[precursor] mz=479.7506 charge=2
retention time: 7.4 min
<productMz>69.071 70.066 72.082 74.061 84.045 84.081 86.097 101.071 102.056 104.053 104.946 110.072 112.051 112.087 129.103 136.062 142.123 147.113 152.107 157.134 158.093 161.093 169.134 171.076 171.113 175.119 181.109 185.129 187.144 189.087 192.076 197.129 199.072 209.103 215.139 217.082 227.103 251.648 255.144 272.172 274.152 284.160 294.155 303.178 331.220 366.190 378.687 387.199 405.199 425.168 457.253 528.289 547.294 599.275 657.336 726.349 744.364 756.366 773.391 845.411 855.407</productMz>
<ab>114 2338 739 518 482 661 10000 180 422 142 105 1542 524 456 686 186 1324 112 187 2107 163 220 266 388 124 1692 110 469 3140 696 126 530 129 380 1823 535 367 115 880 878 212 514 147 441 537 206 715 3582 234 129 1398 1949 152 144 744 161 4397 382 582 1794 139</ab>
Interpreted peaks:
175.119: y_1 +R
272.172: y_2 +P
457.253: y_4 +GQ
528.289: y_5 +A
657.336: y_6 +E
744.364: y_7 +S
845.411: y_8 +T
215.139: b_2 +IT
158.093: y_1-NH3
255.144: y_2-NH3
726.349: y_7-H2O
197.129: b_2-H2O
284.160: b_3-H2O
187.144: a_2
161.093: int TS-CO
171.076: int TS-H2O
189.087: int TS
199.072: int SE-H2O
217.082: int SE
70.066: imm. P
74.061: imm. T
84.045: imm. E-H2O
86.097: imm. L/I
101.071: imm. Q
102.056: imm. E
112.087: imm. R-NH3
Proposed sequence: ITSEAGQPR (high, 99%)
PTMs: none
Molecular formula: C39H67N13O15
Monoisotopic mass: 957.4880 Da
Mass error: -1.4 ppm
Bond coverage: 7 of 8
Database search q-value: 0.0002
Protein: Non-ribosomal peptide synthase (MXAN_4414, Q1D438)
Observed mass: 957.487 Da
Order not fixed by the main ion series: G6-Q7

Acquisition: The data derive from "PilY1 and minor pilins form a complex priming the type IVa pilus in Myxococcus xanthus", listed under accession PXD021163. This one is from Myxococcus xanthus DK 1622. The sample: strain: DK1622 derivative. Digest: trypsin. The instrument was Q Exactive.